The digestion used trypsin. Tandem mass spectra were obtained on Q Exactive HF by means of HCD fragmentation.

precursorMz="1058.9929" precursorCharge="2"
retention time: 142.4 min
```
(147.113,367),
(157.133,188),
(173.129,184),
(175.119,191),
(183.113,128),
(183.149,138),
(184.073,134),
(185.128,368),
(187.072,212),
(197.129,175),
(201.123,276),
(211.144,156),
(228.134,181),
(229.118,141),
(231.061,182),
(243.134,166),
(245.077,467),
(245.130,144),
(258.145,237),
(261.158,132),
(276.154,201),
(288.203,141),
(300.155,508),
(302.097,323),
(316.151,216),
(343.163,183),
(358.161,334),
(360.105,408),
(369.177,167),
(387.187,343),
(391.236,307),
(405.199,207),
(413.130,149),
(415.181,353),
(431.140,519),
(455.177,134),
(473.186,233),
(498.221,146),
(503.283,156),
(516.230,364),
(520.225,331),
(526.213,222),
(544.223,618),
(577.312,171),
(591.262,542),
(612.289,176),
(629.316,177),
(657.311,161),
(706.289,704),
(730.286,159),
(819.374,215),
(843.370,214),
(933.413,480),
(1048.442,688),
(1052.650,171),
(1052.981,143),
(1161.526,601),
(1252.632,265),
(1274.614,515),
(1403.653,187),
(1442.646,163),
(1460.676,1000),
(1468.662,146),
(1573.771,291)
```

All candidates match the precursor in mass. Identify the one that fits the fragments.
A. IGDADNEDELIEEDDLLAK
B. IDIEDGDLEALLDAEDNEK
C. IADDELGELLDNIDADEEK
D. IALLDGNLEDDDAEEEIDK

Option: C; peptide: IADDELGELLDNIDADEEK. Matched b and y ions stand at 1 for A, 4 for B, 20 for C and 2 for D.

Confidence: 0.99
Peaks accounted for: y1 (147.11), a2 (157.13), b2 (185.13), internal AD (187.07), internal LD-CO (201.12), internal NI (228.13), internal LD (229.12), internal DD (231.06), internal EL (243.13), internal DE (245.08), y2-H2O (258.15), y2 (276.15), b3 (300.16), internal ADD (302.10), internal LDN (343.16), internal DEL (358.16), internal DDE (360.11), y3-H2O (387.19), y3 (405.20), b4 (415.18), internal ADDE (431.14), internal DDEL (473.19), a5 (516.23), y4 (520.23), b5-H2O (526.21), b5 (544.22), y5 (591.26), a6 (629.32), b6 (657.31), y6 (706.29), y7 (819.37), b8 (843.37), y8 (933.41), y9 (1048.44), y10 (1161.53), y11 (1274.61), y12 (1403.65), y13 (1460.68), y14 (1573.77)